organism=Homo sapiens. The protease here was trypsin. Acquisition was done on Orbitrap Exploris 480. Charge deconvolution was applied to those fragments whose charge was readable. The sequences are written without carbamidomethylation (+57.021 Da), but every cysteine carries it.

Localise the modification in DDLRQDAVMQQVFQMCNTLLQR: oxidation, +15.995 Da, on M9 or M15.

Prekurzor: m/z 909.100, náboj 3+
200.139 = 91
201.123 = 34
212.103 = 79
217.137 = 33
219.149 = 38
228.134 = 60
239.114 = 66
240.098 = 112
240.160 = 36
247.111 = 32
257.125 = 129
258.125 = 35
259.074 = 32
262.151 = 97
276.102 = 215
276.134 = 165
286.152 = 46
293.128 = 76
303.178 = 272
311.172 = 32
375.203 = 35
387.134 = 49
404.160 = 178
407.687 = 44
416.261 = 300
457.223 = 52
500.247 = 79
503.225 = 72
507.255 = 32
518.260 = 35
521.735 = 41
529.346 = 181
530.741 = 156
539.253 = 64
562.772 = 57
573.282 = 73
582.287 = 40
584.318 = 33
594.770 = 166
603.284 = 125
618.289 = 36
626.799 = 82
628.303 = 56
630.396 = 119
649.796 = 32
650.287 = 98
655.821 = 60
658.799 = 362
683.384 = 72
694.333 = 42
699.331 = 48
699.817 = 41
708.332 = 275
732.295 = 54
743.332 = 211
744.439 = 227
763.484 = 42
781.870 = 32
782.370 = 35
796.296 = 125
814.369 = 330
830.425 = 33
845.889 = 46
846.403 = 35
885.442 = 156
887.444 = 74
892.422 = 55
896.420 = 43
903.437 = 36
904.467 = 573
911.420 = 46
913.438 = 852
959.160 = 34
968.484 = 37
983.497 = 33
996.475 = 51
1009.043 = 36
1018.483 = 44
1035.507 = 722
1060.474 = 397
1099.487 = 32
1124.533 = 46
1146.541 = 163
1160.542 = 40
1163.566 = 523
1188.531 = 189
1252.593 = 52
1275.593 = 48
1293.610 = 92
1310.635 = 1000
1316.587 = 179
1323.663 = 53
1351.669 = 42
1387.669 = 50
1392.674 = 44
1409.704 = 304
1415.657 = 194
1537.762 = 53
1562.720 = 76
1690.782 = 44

With the modification on M9 there is a fit to y8 at 1035.507, y9 at 1163.566 and y10 at 1310.635; with it on M15 there is not. Result: site M9, DDLRQDAVM(ox)QQVFQMCNTLLQR.

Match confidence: 99%
Identified fragments: 1310.635 y10; 913.438 b8; 1035.507 y8; 904.467 y7; 1163.566 y9; 1060.474 b9; 658.799 b11²⁺; 814.369 b7; 1409.704 y11; 416.261 y3; 708.332 b12²⁺; 303.178 y2; 744.439 y6; 276.102 int M(ox)Q; 743.332 b6; 1415.657 b12; 1188.531 b10; 529.346 y4; 1316.587 b11; 404.160 int M(ox)QQ; 594.770 b10²⁺; 276.134 int FQ; 1146.541 y9-NH3; 885.442 a8; 530.741 b9²⁺; 257.125 int QQ; 630.396 y5; 650.287 b11-NH3²⁺; 1293.610 y10-NH3; 200.139 int QV-CO; 500.247 b4; 1562.720 b13; 887.444 y7-NH3; 573.282 y9-H2O²⁺; 503.225 int VM(ox)QQ; 655.821 y10²⁺; 228.134 int QV; 628.303 b5; 1537.762 y12; 457.223 b8²⁺; 1252.593 b11-CH4SO; 996.475 b9-CH4SO; 1387.669 a12; 699.331 b12-H2O²⁺; 911.420 b15²⁺; 286.152 y2-NH3; 1124.533 b10-CH4SO; 845.889 b14²⁺; 1690.782 b14; 1392.674 y11-NH3; 407.687 b7²⁺; 1018.483 y8-NH3; 896.420 b8-NH3; 1351.669 b12-CH4SO; 521.735 b9-H2O²⁺; 699.817 b12-NH3²⁺; 582.287 y9²⁺; 1160.542 a10; 375.203 int QVF; 518.260 y8²⁺; 782.370 b13²⁺ iso1; 649.796 b11-H2O²⁺; 247.111 int VM(ox); 781.870 b13²⁺